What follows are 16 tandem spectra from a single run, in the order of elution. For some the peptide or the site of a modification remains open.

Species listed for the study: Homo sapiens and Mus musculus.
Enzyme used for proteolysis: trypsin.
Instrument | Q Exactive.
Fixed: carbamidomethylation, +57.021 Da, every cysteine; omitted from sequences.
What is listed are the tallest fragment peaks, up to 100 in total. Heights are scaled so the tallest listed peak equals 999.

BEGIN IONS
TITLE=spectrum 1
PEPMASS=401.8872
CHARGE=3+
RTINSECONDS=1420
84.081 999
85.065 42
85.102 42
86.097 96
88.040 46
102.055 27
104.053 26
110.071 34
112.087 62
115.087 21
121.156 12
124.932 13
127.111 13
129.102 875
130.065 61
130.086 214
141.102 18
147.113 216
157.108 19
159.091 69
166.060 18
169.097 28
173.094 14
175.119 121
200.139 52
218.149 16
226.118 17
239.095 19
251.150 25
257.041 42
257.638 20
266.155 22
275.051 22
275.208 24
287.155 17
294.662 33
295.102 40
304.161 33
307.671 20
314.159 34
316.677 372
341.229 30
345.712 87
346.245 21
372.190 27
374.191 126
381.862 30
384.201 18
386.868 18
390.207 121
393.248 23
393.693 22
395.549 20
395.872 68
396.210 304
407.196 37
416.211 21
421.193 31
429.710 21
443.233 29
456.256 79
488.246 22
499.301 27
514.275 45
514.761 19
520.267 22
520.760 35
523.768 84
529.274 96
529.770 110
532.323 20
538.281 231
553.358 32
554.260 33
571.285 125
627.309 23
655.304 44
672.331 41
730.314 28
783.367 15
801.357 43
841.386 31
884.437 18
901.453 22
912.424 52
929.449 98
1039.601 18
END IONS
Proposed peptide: KEREEWAKK
How sure: 0.99
Cleavages seen: 5 of 8; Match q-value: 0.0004
Fragment annotation: 84.081: imm. K-NH3, 102.055: imm. E, 112.087: imm. R-NH3, 129.102: y1-H2O, 130.086: y1-NH3, 147.113: y1, 159.091: imm. W, 275.208: y2, 346.245: y3, 396.210: precursor-NH3 3+, 421.193: b6-NH3 2+, 429.710: b6 2+, 520.267: b8-H2O 2+, 520.760: b8-NH3 2+, 529.274: b8 2+, 529.770: y8-NH3 2+, 532.323: y4, 538.281: y8 2+, 655.304: b5-NH3, 672.331: b5, 841.386: b6-NH3, 901.453: a7, 912.424: b7-NH3, 929.449: b7

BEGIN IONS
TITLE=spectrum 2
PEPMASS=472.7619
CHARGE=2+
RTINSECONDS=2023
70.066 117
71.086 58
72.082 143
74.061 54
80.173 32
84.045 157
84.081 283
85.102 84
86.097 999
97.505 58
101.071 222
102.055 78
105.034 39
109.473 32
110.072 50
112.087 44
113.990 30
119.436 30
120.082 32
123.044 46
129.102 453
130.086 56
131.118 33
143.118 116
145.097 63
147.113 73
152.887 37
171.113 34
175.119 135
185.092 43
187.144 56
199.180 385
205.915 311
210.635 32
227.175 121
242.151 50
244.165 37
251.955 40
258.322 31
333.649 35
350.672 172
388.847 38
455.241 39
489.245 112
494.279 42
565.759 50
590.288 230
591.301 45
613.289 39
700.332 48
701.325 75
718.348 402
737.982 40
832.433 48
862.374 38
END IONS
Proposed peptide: LLQTGQER
How sure: 0.98
Cleavages seen: 4 of 7; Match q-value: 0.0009; Taxon: Homo sapiens
Fragment annotation: 74.061: imm. T, 84.045: imm. E-H2O, 86.097: imm. L/I, 101.071: imm. Q, 102.055: imm. E, 112.087: imm. R-NH3, 175.119: y1, 199.180: a2, 227.175: b2, 242.151: int. LQ, 350.672: y6-H2O 2+, 489.245: y4, 590.288: y5, 700.332: y6-H2O, 701.325: y6-NH3, 718.348: y6

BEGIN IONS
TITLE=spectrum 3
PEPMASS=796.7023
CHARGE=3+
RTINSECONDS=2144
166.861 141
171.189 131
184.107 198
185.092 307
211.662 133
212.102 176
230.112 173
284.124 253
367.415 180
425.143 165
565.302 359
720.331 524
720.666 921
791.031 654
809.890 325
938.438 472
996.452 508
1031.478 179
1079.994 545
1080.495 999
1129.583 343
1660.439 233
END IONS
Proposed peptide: QTPADGEASGESEPAKGSEEAKGR
How sure: 0.60
Fragment annotation: 212.102: b2-H2O, 230.112: b2, 284.124: int. PAD, 565.302: y11 2+, 720.331: y22 3+, 720.666: y22 3+ iso1, 791.031: precursor-NH3 3+, 809.890: y16 2+, 938.438: y19 2+, 1031.478: y21 2+, 1079.994: y22 2+, 1080.495: y22 2+ iso1, 1129.583: y11

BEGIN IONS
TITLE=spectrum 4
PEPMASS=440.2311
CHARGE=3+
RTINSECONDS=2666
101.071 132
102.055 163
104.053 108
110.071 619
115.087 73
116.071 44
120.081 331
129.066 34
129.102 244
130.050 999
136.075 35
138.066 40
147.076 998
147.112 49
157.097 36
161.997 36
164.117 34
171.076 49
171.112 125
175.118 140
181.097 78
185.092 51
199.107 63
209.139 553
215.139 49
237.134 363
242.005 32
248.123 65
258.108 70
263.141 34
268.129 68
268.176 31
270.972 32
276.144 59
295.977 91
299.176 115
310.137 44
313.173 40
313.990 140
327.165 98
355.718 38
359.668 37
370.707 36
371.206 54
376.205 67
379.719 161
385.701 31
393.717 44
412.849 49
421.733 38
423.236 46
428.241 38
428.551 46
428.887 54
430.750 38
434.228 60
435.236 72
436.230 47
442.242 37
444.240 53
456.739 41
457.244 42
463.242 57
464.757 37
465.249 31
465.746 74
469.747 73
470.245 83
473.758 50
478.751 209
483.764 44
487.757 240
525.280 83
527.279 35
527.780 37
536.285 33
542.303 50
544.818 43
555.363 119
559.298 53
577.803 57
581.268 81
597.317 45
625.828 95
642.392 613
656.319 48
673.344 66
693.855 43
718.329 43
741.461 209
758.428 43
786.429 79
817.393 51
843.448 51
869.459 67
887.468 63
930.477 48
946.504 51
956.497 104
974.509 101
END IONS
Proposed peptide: KREQMLTSPTQ
How sure: 0.99
Cleavages seen: 7 of 10; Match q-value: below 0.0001; Taxon: Homo sapiens
Fragment annotation: 101.071: imm. Q, 102.055: imm. E, 104.053: imm. M, 129.066: y1-H2O, 130.050: y1-NH3, 147.076: y1, 248.123: y2, 263.141: b4-NH3 2+, 268.176: b2-NH3, 327.165: y3-H2O, 393.717: b6 2+, 434.228: precursor-H2O 3+, 435.236: b7-H2O 2+, 444.240: b7 2+, 478.751: b8-H2O 2+, 487.757: b8 2+, 525.280: b4-NH3, 527.279: b9-H2O 2+, 527.780: b9-H2O 2+ iso1, 536.285: b9 2+, 542.303: b4, 577.803: b10-H2O 2+, 656.319: b5-NH3, 673.344: b5, 758.428: a6, 786.429: b6, 869.459: b7-H2O, 887.468: b7, 956.497: b8-H2O, 974.509: b8

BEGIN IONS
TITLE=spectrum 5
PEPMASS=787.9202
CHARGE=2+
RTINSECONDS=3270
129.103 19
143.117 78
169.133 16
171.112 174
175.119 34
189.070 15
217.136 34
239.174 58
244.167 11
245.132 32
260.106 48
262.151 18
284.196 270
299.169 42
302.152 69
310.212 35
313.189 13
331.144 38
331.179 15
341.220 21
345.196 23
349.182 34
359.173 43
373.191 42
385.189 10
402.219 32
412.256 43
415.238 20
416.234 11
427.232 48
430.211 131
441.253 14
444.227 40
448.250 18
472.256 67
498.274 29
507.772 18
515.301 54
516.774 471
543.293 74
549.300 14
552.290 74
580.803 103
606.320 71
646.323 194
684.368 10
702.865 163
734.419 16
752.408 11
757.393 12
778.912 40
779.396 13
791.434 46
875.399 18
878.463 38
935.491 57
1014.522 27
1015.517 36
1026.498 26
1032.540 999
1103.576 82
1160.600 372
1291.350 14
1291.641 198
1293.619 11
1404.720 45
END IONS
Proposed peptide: AVIMGAPGSGKGTVSSR
How sure: 0.99
Cleavages seen: 15 of 16; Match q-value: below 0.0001
Fragment annotation: 143.117: a2, 171.112: b2, 175.119: y1, 189.070: int. MG, 217.136: int. IM-CO, 245.132: int. IM, 260.106: int. MGA, 262.151: y2, 284.196: b3, 302.152: int. IMG, 349.182: y3, 373.191: int. IMGA, 415.238: b4, 427.232: int. PGSGK, 448.250: y4, 472.256: b5, 507.772: y11-H2O 2+, 515.301: a6, 516.774: y11 2+, 543.293: b6, 549.300: y5, 552.290: y12 2+, 580.803: y13 2+, 606.320: y6, 646.323: y14 2+, 702.865: y15 2+, 734.419: y7, 778.912: precursor-H2O 2+, 791.434: y8, 878.463: y9, 935.491: y10, 1014.522: y11-H2O, 1015.517: y11-NH3, 1032.540: y11, 1103.576: y12, 1160.600: y13, 1291.641: y14, 1404.720: y15

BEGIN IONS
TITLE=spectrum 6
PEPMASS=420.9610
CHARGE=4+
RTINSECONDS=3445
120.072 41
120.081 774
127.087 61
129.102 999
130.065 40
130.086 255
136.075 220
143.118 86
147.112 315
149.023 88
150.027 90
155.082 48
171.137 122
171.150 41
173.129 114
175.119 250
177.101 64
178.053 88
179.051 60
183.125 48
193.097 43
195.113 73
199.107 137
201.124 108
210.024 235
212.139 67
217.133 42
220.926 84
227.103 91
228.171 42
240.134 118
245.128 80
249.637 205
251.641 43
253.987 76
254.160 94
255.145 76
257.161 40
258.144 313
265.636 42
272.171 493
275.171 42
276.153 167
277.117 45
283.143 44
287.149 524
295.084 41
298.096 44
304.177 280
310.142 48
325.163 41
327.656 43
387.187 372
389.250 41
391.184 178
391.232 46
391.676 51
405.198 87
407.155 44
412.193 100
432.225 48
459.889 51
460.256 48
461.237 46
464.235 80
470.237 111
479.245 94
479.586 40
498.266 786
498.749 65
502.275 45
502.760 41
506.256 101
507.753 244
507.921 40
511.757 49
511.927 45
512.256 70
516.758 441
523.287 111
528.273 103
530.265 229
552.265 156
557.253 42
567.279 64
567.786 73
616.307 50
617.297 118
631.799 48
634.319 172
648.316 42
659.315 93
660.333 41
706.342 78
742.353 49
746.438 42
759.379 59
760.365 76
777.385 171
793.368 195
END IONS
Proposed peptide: FRPEETKSGPFEEK
How sure: 0.99
Cleavages seen: 12 of 13; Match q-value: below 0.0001; Taxon: Homo sapiens
Fragment annotation: 120.081: imm. F, 127.087: int. GP-CO, 129.102: y1-H2O, 130.086: y1-NH3, 147.112: y1, 155.082: int. GP, 199.107: int. PE-CO, 217.133: int. PF-CO, 227.103: int. PE, 245.128: int. PF, 254.160: int. RP, 258.144: y2-H2O, 265.636: b4 2+, 276.153: y2, 277.117: int. FE, 287.149: b2-NH3, 304.177: b2, 325.163: y5 2+, 387.187: y3-H2O, 405.198: y3, 459.889: y12 3+, 461.237: y8 2+, 479.245: b8-H2O 2+, 502.275: a4, 502.760: y9-H2O 2+, 507.753: b9-H2O 2+, 511.757: y9 2+, 511.927: y13 3+, 512.256: b4-H2O, 516.758: b9 2+, 530.265: b4, 552.265: y4, 567.279: y10-H2O 2+, 567.786: y10-H2O 2+ iso1, 631.799: y11-H2O 2+, 659.315: b5, 706.342: y6, 742.353: b6-H2O, 760.365: b6, 793.368: y7

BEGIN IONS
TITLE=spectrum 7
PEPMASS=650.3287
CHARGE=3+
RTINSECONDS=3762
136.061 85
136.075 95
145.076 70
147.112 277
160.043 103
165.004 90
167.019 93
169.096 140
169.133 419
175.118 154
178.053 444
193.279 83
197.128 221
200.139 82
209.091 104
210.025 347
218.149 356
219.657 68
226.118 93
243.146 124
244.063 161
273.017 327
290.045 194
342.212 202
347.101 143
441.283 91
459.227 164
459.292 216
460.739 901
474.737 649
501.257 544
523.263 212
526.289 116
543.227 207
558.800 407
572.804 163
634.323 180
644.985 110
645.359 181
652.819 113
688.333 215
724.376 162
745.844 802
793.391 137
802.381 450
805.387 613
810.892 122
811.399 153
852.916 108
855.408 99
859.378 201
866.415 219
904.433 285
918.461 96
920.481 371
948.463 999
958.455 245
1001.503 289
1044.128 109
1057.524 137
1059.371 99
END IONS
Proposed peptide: FKRYESHPVCADLQAK
How sure: 0.99
Cleavages seen: 10 of 15; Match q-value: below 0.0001; Taxon: Homo sapiens
Fragment annotation: 136.075: imm. Y, 147.112: y1, 169.133: int. PV-CO, 197.128: int. PV, 200.139: y2-H2O, 218.149: y2, 347.101: int. CAD, 441.283: y4-H2O, 459.292: y4, 474.737: b7 2+, 501.257: y9 2+, 523.263: b8 2+, 645.359: y6, 652.819: b10 2+, 688.333: b11 2+, 724.376: b5, 745.844: b12 2+, 793.391: b6-H2O, 802.381: b13 2+, 805.387: y7, 866.415: b14 2+, 948.463: b7, 1001.503: y9

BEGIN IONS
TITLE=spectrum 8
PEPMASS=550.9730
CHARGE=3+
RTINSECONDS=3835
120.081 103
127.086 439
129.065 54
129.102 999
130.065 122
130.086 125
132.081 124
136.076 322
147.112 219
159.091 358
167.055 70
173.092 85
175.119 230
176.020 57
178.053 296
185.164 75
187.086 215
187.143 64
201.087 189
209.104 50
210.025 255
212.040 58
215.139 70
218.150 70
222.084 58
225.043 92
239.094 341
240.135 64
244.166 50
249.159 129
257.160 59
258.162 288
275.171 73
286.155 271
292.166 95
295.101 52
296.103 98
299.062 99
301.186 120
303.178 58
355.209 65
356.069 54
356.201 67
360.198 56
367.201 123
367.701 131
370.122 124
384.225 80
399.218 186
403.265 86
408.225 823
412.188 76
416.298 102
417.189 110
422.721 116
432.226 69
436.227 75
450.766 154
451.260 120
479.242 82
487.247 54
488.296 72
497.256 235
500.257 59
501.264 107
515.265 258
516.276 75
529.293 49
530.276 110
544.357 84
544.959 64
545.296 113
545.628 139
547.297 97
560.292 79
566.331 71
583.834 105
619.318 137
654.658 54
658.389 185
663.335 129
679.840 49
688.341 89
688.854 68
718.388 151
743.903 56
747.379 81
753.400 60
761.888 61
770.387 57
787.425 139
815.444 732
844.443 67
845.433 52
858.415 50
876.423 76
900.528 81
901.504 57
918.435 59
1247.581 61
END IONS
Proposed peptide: RMELKADQLYKQK
How sure: 0.90
Cleavages seen: 7 of 12; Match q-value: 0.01
Fragment annotation: 129.102: y1-H2O, 130.086: y1-NH3, 136.076: imm. Y, 147.112: y1, 257.160: y2-H2O, 275.171: y2, 356.201: b6-H2O 2+, 403.265: y3, 417.189: b3, 422.721: b7 2+, 530.276: b4, 544.959: precursor-H2O 3+, 545.296: precursor-NH3 3+, 545.628: precursor-NH3 3+ iso1, 566.331: y4, 743.903: b12-H2O 2+, 844.443: b7
Probably co-isolated: LYKEELEQTYHAK/3 at m/z 551.28, with 218.150: y2, 355.209: y3, 619.318: y5, 663.335: b5, 747.379: y6, 876.423: y7

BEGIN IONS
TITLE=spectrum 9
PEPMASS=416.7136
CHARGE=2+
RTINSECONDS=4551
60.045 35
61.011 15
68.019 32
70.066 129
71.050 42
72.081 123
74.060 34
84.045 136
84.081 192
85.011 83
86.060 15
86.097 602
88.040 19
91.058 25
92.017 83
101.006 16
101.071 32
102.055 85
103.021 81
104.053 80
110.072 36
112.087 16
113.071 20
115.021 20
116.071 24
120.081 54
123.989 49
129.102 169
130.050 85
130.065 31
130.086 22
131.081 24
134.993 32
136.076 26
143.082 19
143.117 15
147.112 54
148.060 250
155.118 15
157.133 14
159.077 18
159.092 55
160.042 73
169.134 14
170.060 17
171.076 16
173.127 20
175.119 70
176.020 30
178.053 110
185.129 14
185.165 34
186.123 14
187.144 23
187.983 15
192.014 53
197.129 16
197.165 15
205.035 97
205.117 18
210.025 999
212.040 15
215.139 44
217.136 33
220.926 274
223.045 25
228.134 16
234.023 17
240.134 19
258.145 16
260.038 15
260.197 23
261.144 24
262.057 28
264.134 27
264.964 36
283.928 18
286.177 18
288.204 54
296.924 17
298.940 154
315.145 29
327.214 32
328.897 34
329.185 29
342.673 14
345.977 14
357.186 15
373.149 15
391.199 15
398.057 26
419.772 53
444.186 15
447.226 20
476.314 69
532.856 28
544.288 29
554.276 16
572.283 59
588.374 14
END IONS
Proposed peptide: KEGWALE
How sure: 0.80
Fragment annotation: 84.045: imm. E-H2O, 84.081: imm. K-NH3, 86.097: imm. L/I, 102.055: imm. E, 130.050: y1-H2O, 148.060: y1, 159.092: imm. W, 240.134: b2-H2O, 258.145: b2, 261.144: y2, 544.288: a5, 554.276: b5-H2O, 572.283: b5

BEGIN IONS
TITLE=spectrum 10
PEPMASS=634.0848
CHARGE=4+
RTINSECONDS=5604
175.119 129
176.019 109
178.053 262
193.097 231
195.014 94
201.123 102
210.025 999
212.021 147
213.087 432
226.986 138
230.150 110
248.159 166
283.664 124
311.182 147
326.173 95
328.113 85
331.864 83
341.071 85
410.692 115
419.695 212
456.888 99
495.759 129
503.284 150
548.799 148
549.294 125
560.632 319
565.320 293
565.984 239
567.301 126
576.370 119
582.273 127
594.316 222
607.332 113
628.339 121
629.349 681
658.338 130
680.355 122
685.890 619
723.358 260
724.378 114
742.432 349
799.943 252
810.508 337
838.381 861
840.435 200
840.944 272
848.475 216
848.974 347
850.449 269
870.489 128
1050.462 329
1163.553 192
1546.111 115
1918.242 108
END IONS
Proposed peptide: GPRPWEDPDLLQGRNPESLKTK
How sure: 0.99
Cleavages seen: 11 of 21; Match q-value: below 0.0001; Taxon: Homo sapiens
Fragment annotation: 201.123: int. SL, 213.087: int. DP, 230.150: y2-H2O, 248.159: y2, 311.182: b3, 326.173: int. PDL, 328.113: int. DPD, 410.692: b7-H2O 2+, 419.695: b7 2+, 565.320: y10 2+, 565.984: y15 3+, 576.370: y5, 582.273: b10 2+, 594.316: b5, 629.349: y11 2+, 685.890: y12 2+, 723.358: b6, 742.432: y13 2+, 799.943: y14 2+, 838.381: b7, 848.475: y15 2+, 848.974: y15 2+ iso1, 1050.462: b9, 1163.553: b10

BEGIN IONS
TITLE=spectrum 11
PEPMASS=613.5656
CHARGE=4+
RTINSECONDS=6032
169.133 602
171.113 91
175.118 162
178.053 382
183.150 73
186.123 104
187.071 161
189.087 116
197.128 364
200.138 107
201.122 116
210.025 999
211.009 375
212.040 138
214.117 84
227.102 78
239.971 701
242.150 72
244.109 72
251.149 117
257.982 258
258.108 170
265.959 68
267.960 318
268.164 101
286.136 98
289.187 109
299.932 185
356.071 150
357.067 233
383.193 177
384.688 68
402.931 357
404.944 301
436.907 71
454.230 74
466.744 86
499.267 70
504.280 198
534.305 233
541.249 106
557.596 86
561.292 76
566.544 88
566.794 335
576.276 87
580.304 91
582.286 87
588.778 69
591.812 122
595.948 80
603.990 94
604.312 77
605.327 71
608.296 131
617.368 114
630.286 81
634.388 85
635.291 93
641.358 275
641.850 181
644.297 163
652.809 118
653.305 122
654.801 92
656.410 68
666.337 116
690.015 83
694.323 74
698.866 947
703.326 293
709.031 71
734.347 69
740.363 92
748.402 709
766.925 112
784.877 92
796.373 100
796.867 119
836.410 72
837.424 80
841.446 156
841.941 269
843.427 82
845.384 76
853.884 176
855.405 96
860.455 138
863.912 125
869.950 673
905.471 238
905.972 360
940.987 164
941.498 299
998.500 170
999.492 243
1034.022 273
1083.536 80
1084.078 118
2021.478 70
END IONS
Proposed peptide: TSPVADAAGWVDVDKETLQHRR
How sure: 0.99
Cleavages seen: 14 of 21; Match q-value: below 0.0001; Taxon: Homo sapiens
Fragment annotation: 175.118: y1, 189.087: b2, 258.108: int. ADA, 268.164: int. PVA, 286.136: b3, 383.193: int. PVAD, 454.230: int. PVADA, 499.267: y12 3+, 534.305: y8 2+, 561.292: y13 3+, 566.544: y20 4+, 580.304: y14 3+, 591.812: y9 2+, 603.990: y15 3+, 641.358: y10 2+, 698.866: y11 2+, 748.402: y12 2+, 841.446: y13 2+, 841.941: y13 2+ iso1, 869.950: y14 2+, 905.471: y15 2+, 905.972: y15 2+ iso1, 940.987: y16 2+, 998.500: y17 2+, 1034.022: y18 2+, 1083.536: y19 2+
Probably co-isolated: KIFDLQDWTQEDERDKDAAK/4 at m/z 613.55, with 289.187: y3, 504.280: b4, 617.368: b5, 860.455: b7

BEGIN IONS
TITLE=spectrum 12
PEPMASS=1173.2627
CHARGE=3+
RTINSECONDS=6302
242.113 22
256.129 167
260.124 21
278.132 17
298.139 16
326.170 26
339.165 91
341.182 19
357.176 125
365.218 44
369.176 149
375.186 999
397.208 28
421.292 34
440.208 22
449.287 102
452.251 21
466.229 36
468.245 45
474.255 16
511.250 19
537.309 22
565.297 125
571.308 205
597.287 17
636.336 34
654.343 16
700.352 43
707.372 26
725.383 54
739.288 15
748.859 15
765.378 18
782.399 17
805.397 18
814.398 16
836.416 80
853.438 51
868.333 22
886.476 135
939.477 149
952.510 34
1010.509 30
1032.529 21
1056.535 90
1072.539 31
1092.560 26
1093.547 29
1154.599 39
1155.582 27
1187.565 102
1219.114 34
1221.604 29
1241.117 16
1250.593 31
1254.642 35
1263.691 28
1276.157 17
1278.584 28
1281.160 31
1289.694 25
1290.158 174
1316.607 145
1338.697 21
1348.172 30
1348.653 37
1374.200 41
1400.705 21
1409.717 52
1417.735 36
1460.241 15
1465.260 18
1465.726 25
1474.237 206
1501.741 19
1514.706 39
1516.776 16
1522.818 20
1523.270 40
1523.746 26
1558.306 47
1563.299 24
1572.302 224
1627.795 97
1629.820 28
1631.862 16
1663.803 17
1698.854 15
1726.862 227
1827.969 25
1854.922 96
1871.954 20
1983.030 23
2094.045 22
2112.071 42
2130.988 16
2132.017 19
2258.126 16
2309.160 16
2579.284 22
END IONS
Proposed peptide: VLVHPPQDGEDEPTLVQKEPVEAAPAAEPVPAST
How sure: 0.99
Cleavages seen: 21 of 33; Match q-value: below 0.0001; Taxon: Homo sapiens
Fragment annotation: 256.129: int. PAS, 260.124: y3-H2O, 278.132: y3, 298.139: int. AEP, 326.170: int. EPV, 357.176: y4-H2O, 365.218: int. PVPA, 369.176: int. EAAP, 375.186: y4, 397.208: int. PVEA, 421.292: a4, 449.287: b4, 452.251: int. PVPAS, 466.229: int. PAAEP, 468.245: int. PVEAA, 474.255: y5, 565.297: int. PVEAAP, 571.308: y6, 700.352: y7, 748.859: b14-H2O 2+, 805.397: b15-H2O 2+, 814.398: b15 2+, 886.476: b8, 939.477: y10, 1010.509: y11, 1056.535: b19 2+, 1072.539: b10, 1154.599: b21 2+, 1187.565: b11, 1219.114: b22 2+, 1254.642: b23 2+, 1281.160: b24-H2O 2+, 1290.158: b24 2+, 1316.607: b12, 1374.200: b26 2+, 1400.705: b27-H2O 2+, 1409.717: b27 2+, 1465.726: b28-NH3 2+, 1474.237: b28 2+, 1514.706: b14, 1563.299: b30-H2O 2+, 1572.302: b30 2+, 1627.795: b15, 1726.862: b16, 1854.922: b17, 1983.030: b18, 2094.045: b19-H2O, 2112.071: b19, 2579.284: b24

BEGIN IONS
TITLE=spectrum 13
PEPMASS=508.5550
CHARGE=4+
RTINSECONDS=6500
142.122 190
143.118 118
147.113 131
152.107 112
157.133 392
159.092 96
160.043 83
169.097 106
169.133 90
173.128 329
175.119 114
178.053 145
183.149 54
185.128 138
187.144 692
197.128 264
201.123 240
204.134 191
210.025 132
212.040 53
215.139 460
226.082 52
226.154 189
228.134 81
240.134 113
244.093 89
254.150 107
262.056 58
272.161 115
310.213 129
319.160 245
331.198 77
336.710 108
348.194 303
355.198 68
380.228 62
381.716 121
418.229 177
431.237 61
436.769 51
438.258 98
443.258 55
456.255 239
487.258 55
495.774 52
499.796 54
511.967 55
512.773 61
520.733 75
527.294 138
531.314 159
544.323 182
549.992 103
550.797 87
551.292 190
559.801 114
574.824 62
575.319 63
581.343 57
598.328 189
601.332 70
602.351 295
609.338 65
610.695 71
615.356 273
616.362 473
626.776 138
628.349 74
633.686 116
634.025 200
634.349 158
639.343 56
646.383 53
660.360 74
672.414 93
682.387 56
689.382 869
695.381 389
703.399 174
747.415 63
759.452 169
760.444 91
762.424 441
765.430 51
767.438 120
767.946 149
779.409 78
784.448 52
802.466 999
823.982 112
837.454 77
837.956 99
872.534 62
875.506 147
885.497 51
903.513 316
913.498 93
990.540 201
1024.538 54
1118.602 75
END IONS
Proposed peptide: ALSLLKKEFELSKLQQR
How sure: 0.99
Cleavages seen: 13 of 16; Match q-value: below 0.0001
Fragment annotation: 157.133: a2, 175.119: y1, 185.128: b2, 254.150: b3-H2O, 272.161: b3, 336.710: y5 2+, 380.228: y6 2+, 431.237: y3, 436.769: y7 2+, 511.967: y12 3+, 527.294: y4-NH3, 544.323: y4, 574.824: y9 2+, 616.362: y15 3+, 639.343: y10 2+, 672.414: y5, 703.399: y11 2+, 759.452: y6, 767.438: y12 2+, 767.946: y12 2+ iso1, 823.982: y13 2+, 872.534: y7
Probably co-isolated: LTLSALVDGK/2 at m/z 508.80, with 147.113: y1, 204.134: y2, 215.139: b2, 319.160: y3, 418.229: y4, 531.314: y5, 602.351: y6, 689.382: y7, 802.466: y8, 903.513: y9

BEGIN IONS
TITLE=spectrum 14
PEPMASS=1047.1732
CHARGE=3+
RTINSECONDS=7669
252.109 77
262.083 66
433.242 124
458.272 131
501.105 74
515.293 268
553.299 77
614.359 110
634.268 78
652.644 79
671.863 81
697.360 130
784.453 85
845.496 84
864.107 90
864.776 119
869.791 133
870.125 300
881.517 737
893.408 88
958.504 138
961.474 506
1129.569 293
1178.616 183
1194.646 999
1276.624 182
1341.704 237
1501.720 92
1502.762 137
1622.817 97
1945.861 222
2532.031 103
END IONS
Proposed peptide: RINPSETYPAFCTTCFPSEPGLVGPSVR
How sure: 0.90
Cleavages seen: 12 of 27; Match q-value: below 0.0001; Taxon: Homo sapiens
Fragment annotation: 262.083: int. CT, 458.272: y4, 515.293: y5, 614.359: y6, 697.360: b6, 784.453: y8, 881.517: y9, 961.474: b8, 1129.569: b10, 1194.646: y12, 1276.624: b11, 1341.704: y13, 1501.720: y14, 1945.861: b16

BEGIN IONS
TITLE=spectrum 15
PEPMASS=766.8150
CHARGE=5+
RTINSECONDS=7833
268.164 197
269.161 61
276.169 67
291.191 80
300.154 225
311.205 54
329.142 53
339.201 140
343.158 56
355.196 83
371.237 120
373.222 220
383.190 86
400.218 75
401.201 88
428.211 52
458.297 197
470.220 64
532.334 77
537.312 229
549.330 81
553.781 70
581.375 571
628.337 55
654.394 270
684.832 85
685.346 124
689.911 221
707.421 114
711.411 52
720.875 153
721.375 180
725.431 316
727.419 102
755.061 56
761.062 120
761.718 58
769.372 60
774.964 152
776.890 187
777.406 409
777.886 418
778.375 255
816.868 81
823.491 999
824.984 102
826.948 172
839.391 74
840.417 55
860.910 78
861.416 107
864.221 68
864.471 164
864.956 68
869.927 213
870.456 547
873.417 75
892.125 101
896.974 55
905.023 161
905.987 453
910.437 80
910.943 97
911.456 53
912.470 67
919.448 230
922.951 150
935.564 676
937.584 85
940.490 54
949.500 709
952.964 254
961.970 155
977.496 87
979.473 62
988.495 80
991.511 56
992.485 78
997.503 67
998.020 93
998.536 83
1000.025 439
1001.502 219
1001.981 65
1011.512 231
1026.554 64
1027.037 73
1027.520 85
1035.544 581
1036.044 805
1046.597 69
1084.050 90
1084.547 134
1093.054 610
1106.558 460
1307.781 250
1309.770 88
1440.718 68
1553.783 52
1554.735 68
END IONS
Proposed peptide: ALPPRTEKMAVDQDWPSVYPVAAPFKPSAVPLPVR
How sure: 0.90
Cleavages seen: 13 of 34; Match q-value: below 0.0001; Taxon: Homo sapiens
Fragment annotation: 268.164: int. PVA, 291.191: y5 2+, 339.201: int. PVAA, 343.158: int. VDQ, 355.196: int. PSAV, 371.237: y3, 373.222: int. PFK, 532.334: y10 2+, 549.330: y16 3+, 581.375: y5, 654.394: y12 2+, 689.911: y13 2+, 725.431: y14 2+, 774.964: y15 2+, 776.890: b14 2+, 823.491: y16 2+, 861.416: b15-NH3 2+, 869.927: b15 2+, 905.023: y17 2+, 935.564: y9, 952.964: b17-H2O 2+, 961.970: b17 2+, 1011.512: b18 2+, 1046.597: y20 2+, 1307.781: y12

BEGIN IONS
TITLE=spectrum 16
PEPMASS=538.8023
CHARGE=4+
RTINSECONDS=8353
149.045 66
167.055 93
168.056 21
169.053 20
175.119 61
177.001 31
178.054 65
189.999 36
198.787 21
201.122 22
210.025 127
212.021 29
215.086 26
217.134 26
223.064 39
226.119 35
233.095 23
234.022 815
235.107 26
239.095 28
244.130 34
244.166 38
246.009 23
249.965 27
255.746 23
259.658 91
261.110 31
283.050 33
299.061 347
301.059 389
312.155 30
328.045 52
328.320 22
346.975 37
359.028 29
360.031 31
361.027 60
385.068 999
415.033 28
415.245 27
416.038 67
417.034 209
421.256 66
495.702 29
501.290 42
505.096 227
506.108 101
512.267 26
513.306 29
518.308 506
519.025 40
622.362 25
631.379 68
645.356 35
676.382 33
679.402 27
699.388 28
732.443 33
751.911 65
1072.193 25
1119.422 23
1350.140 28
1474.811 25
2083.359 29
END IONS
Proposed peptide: DKGLVEKLTAYAMTIPFVR
How sure: 0.90
Cleavages seen: 7 of 18; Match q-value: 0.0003; Taxon: Homo sapiens
Fragment annotation: 175.119: y1, 226.119: b2-H2O, 244.130: b2, 259.658: y4 2+, 421.256: y3, 501.290: y4-NH3, 513.306: b5, 518.308: y4, 645.356: b12 2+, 732.443: y6